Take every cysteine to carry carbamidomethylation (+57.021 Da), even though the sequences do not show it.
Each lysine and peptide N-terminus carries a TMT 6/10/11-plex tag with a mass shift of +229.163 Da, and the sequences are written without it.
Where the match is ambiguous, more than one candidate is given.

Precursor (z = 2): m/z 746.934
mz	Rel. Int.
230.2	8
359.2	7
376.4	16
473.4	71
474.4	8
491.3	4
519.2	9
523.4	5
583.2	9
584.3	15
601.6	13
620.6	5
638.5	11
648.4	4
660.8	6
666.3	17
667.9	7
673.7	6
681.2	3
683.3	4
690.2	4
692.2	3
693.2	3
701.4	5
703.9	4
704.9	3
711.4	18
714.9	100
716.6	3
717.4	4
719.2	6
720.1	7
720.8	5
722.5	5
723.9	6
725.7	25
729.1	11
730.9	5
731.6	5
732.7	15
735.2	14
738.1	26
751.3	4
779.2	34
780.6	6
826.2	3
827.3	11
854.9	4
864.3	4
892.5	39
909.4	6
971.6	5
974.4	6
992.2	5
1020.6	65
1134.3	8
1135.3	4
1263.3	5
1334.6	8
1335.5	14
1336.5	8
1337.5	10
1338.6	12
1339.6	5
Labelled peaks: 376.4 [y1] | 473.4 [y2] | 601.6 [y3] | 714.9 [y4] | 827.3 [y5] | 519.2 [b2] | 666.3 [b3] | 779.2 [b4] | 892.5 [b5] | 1020.6 [b6] | 583.2 [y3-H2O] | 584.3 [y3-NH3] | 648.4 [b3-H2O] | 491.3 [a2] | 638.5 [a3] | 738.1 [prec-H2O^2] | 474.4 [y2 13C]
Top candidate: ECFLIQPK
Chance of being right: 0.99
Chemical formula: C63[13C]8H115N13[15N]2O17S; Calculated monoisotopic mass: 1491.8525 Da; Cleavages seen: 6 of 7; Protein: Protein CMSS1 (CMSS1, Q9BQ75); Taxon: Homo sapiens; Stretches of unproven order: E1-C2

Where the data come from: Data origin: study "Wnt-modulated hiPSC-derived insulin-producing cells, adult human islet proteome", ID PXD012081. The sample is from Homo sapiens. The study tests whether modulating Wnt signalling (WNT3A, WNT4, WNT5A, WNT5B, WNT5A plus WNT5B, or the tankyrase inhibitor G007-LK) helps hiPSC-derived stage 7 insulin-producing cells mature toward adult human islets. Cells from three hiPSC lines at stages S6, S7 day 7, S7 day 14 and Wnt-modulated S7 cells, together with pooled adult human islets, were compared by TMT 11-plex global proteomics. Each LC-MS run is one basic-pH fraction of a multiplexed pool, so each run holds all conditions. Sample details: run type: fraction series; material: hiPSC-derived pancreatic endocrine cells and adult pancreatic islets (mixed in TMT pool); extract: basic pH reversed-phase peptide fraction. Digested with trypsin. Mass spectrometer: Orbitrap Fusion. Fragmentation method: CID. Fragment m/z values are accurate only to about 0.5.